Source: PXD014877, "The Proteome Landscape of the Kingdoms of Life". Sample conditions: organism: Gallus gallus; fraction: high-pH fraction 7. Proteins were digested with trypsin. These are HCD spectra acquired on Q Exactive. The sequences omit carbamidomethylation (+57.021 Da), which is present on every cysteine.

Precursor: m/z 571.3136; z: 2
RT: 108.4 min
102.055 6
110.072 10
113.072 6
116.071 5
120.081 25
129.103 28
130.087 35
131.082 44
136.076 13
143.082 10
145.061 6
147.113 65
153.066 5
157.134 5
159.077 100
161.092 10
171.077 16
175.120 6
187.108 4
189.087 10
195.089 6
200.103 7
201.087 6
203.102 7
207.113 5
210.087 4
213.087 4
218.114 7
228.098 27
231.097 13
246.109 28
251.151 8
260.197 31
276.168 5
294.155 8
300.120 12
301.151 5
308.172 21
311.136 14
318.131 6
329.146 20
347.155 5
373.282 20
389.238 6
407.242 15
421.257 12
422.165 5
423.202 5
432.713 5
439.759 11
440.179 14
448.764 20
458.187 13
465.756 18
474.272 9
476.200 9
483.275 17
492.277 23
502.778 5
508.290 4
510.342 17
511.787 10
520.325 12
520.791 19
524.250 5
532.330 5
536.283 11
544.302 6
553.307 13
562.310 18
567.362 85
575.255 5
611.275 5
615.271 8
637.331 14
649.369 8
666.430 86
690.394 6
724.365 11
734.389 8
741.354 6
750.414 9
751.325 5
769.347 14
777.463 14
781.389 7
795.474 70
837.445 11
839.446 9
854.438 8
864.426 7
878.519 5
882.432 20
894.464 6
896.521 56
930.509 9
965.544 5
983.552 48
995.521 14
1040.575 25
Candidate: TGSTEVGHLIK
Match confidence: 99%
Formula: C49H84N14O17
Precursor error: -1.1 ppm
Intensity explained: 77%
Bonds covered: 10 of 10
Source protein: aldehyde dehydrogenase (NAD(+)) (ALDH2, A0A8V1ABW8)
Location: 329-339
Precursor neutral mass: 1140.613 Da
Termini: one end was not made by the enzyme
Order not shown by the fragments: none
Interpreted peaks:
mz,ion
147.113,y1
260.197,y2
373.282,y3
510.342,y4
567.362,y5
666.430,y6
795.474,y7
896.521,y8
448.764,y8 2+
983.552,y9
492.277,y9 2+
1040.575,y10
520.791,y10 2+
159.077,b2
246.109,b3
347.155,b4
476.200,b5
769.347,b8
882.432,b9
995.521,b10
129.103,y1-H2O
130.087,y1-NH3
777.463,y7-H2O
389.238,y7-H2O 2+
439.759,y8-H2O 2+
965.544,y9-H2O
483.275,y9-H2O 2+
511.787,y10-H2O 2+
228.098,b3-H2O
329.146,b4-H2O
458.187,b5-H2O
864.426,b9-H2O
432.713,b9-H2O 2+
131.082,a2
218.114,a3
741.354,a8
854.438,a9
562.310,parent-H2O 2+
145.061,internal GS
161.092,internal ST-CO
171.077,internal ST-H2O
189.087,internal ST
195.089,internal GH
203.102,internal TE-CO
213.087,internal TE-H2O
231.097,internal TE
251.151,internal HL
294.155,internal VGH
300.120,internal STE-H2O
308.172,internal GHL
318.131,internal STE
407.242,internal VGHL
421.257,internal GHLI
423.202,internal EVGH
102.055,imm. E
110.072,imm. H